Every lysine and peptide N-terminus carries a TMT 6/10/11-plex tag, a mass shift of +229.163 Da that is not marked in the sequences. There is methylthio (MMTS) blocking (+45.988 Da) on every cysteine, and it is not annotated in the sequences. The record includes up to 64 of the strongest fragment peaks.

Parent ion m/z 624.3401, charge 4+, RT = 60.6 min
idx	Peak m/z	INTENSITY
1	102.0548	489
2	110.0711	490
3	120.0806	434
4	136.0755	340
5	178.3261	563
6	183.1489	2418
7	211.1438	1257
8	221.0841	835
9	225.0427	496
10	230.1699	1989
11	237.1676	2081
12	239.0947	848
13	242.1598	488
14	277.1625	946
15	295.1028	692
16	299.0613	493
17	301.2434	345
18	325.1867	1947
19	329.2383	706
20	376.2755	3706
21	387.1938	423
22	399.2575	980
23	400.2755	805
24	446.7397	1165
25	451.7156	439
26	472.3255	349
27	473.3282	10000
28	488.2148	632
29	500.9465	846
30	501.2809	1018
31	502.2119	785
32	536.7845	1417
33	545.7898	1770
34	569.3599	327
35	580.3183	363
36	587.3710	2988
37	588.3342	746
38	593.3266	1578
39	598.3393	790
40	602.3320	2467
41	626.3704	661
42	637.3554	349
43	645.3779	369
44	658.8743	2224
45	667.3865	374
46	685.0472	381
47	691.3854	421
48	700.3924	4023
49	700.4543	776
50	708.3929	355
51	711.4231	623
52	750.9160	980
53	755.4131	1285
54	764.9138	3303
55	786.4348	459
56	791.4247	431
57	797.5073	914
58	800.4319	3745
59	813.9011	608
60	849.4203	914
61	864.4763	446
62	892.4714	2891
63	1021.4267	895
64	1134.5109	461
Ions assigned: [(376.2755, "y1"), (473.3282, "y2"), (237.1676, "y2 2+"), (587.3710, "y3"), (700.4543, "y4"), (797.5073, "y5"), (399.2575, "y5 2+"), (329.2383, "b1"), (400.2755, "b2"), (626.3704, "b4"), (755.4131, "b5"), (892.4714, "b6"), (446.7397, "b6 2+"), (545.7898, "b8 2+"), (602.3320, "b9 2+"), (658.8743, "b10 2+"), (813.9011, "b12 2+"), (849.4203, "b13 2+"), (569.3599, "y3-H2O"), (536.7845, "b8-H2O 2+"), (593.3266, "b9-H2O 2+"), (700.3924, "b11-H3PO4 2+"), (764.9138, "b12-H3PO4 2+"), (800.4319, "b13-H3PO4 2+"), (301.2434, "a1"), (864.4763, "a6"), (183.1489, "int(PL-CO)"), (211.1438, "int(PL)"), (295.1028, "int(LT[Phospho])"), (325.1867, "int(PLN)"), (102.0548, "imm(E)"), (110.0711, "imm(H)"), (230.1699, "intact tag")]
ID: VAPEEHPTLLT[Phospho]EAPLNPK
How sure: 0.90
Other candidates: VAPEEHPT[Phospho]LLTEAPLNPK (prob. 0.05)
The site of the modification is ambiguous.
Modified residues: phosphorylation on T11 | Elemental formula: C104[13C]8H183N24[15N]2O35P | Calculated monoisotopic mass: 2493.3286 Da | Matched intensity: 77% | Bond coverage: 14 of 17 | Order taken from the database: P3-E4, P7-T8, T11-E12

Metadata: The sample was prepared from Mus musculus. The sample: strain: C57BL/6J; material: quadriceps muscle; extract: TiO2 phosphopeptide enrichment (acetyl-lysine flow-through); sex: male; mixed groups: young, aged, aged + Corylin, pooled reference. Digestion of the proteins employed trypsin. What were the spectra measured on? Orbitrap Fusion Lumos.